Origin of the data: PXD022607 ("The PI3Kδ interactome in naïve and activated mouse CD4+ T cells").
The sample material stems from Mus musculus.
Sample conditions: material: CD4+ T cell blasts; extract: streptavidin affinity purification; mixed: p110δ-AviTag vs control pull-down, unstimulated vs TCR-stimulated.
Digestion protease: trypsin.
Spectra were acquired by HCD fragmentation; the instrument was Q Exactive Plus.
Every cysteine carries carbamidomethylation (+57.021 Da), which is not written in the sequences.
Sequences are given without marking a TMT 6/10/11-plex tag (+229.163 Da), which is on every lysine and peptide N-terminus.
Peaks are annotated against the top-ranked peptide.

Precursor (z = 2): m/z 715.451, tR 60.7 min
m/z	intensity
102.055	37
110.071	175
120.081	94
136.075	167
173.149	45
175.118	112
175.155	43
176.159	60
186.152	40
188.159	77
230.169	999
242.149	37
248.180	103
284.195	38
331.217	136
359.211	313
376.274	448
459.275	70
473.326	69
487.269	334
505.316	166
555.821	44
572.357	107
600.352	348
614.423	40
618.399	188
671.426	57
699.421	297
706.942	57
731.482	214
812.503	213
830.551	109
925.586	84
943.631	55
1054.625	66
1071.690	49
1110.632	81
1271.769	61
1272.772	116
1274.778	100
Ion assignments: 376.274 [y1] | 505.316 [y2] | 618.399 [y3] | 731.482 [y4] | 830.551 [y5] | 943.631 [y6] | 1071.690 [y7] | 359.211 [b1] | 487.269 [b2] | 600.352 [b3] | 699.421 [b4] | 812.503 [b5] | 925.586 [b6] | 1054.625 [b7] | 331.217 [a1] | 459.275 [a2] | 572.357 [a3] | 671.426 [a4] | 706.942 [p-17^2+] | 242.149 [internal-QL] | 102.055 [imm. E] | 230.169 [cleaved tag]
Top candidate: EQLVLLEK
Match confidence: weak
Alternative assignments: EQLVLIEK (weak)
Observed mass: 1428.887 Da